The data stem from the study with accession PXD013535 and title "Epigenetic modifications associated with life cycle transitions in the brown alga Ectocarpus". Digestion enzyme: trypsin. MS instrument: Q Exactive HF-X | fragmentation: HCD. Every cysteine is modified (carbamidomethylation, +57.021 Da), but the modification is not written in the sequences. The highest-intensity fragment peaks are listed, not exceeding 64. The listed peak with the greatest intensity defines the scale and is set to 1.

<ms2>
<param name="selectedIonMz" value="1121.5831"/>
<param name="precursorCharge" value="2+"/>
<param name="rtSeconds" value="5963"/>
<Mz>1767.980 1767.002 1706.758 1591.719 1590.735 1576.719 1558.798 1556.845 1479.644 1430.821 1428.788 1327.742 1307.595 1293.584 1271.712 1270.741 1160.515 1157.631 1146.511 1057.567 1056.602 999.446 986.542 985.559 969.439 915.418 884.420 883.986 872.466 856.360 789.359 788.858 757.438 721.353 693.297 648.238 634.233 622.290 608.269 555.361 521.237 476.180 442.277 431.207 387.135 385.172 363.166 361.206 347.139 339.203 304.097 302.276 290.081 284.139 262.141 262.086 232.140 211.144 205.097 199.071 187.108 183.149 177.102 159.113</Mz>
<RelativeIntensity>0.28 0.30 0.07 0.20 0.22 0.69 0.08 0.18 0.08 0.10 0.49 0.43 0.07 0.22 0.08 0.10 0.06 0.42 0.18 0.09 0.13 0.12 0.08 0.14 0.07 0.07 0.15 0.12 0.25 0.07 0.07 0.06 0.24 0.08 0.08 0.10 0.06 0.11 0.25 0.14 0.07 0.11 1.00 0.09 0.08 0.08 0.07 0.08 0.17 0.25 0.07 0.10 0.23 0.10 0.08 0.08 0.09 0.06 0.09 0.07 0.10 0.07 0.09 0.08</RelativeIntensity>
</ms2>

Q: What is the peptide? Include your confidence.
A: SVCEPLQTGITAIDAMIPIGR
Certainty: 99%
Runners-up: -

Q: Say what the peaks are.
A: 232.140 = y2; 442.277 = y4; 555.361 = y5; 757.438 = y7; 872.466 = y8; 985.559 = y9; 1157.631 = y11; 1327.742 = y13; 1428.788 = y14; 1556.845 = y15; 1767.002 = y17; 883.986 = y17^2; 187.108 = b2; 347.139 = b3; 476.180 = b4; 915.418 = b8; 159.113 = a2; 183.149 = internal PL-CO; 211.144 = internal PL; 262.086 = internal CE-CO; 290.081 = internal CE; 339.203 = internal PLQ; 387.135 = internal CEP

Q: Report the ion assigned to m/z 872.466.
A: Ion: y8. m/z: 872.466. Corresponds to the last 8 residues (DAMIPIGR), charge 1+.